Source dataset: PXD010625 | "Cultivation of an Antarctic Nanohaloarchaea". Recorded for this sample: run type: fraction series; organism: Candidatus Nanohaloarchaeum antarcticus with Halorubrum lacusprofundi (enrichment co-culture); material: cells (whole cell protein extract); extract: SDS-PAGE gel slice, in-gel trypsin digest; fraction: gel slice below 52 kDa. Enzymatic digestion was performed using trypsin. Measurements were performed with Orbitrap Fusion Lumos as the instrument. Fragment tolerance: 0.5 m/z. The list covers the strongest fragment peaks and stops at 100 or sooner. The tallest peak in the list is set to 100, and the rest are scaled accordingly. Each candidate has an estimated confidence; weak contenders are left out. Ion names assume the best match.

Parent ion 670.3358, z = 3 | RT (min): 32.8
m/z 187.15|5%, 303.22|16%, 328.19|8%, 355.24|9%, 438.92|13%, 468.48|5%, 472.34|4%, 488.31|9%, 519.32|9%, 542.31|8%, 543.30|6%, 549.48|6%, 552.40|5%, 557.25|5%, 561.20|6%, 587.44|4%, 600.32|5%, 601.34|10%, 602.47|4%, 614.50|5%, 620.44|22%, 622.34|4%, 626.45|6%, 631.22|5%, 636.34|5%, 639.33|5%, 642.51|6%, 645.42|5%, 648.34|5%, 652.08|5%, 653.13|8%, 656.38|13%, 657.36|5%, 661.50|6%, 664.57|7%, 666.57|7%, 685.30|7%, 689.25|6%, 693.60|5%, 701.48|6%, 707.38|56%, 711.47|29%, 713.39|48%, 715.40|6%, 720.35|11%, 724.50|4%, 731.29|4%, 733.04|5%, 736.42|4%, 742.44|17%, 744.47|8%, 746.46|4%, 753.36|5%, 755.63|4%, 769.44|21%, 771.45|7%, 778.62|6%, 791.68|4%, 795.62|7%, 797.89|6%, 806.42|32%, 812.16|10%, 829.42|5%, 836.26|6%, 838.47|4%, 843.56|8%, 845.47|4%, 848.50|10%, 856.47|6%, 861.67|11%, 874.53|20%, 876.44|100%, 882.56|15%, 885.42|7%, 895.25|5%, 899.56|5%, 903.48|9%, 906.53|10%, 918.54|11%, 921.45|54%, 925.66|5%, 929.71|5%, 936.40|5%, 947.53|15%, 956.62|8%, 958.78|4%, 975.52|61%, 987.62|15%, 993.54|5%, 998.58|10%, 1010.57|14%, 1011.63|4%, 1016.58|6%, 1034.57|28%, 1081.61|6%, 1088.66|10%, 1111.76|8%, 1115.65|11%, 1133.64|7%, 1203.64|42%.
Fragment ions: no ion series assigned
Sequences that fit: no peptide assigned
Precursor neutral mass: 2007.986 Da